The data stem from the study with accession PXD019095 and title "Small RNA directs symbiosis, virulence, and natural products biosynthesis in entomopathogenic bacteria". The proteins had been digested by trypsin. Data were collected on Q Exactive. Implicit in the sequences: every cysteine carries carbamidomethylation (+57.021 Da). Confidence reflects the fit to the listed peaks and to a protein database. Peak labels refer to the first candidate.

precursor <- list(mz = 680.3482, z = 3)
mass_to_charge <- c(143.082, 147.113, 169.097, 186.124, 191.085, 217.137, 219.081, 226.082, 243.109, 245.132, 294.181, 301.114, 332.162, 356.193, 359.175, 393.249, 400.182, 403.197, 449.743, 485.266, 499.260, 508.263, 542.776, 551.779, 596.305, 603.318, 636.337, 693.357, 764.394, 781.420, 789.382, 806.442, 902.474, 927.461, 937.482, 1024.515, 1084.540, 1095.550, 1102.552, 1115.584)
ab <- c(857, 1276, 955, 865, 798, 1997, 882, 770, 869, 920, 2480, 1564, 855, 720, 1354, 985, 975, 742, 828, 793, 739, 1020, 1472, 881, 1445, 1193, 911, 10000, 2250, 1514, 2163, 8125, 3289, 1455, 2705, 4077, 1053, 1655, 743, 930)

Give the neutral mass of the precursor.
Applying (m/z − 1.00728) × 3 yields 2038.023 Da.

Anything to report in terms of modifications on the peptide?
No, none to report.

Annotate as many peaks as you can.
147.11 y_1 +K | 294.18 y_2 +F | 393.25 y_3 +V | 636.34 y_5 +NE | 693.36 y_6 +G | 806.44 y_7 +I | 937.48 y_8 +M | 1024.52 y_9 +S | 1095.55 y_10 +A | 243.11 b_2 +QN | 356.19 b_3 +L | 781.42 b_7 | 508.26 b_9^2+ +YA | 1102.55 b_10 +S | 551.78 b_10^2+ | 226.08 b_2-17 | 596.31 b_5-17 | 764.39 b_7-17 | 927.46 b_8-17 | 499.26 b_9-18^2+ | 1084.54 b_10-18 | 542.78 b_10-18^2+ | 169.10 int. PA | 191.09 int. SM-28 | 217.14 int. MI-28 | 219.08 int. SM | 245.13 int. MI | 301.11 int. GNE | 332.16 int. PAY | 400.18 int. GNEV | 403.20 int. PAYA | 485.27 int. NLKE

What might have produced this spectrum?
1. QNLKEPAYASMIGNEVFK | near certain, 99%

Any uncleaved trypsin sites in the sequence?
1 in total, after K4.

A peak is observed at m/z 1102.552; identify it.
Ion b_10 is the peak at m/z 1102.552: the first 10 residues (QNLKEPAYAS), charge 1+.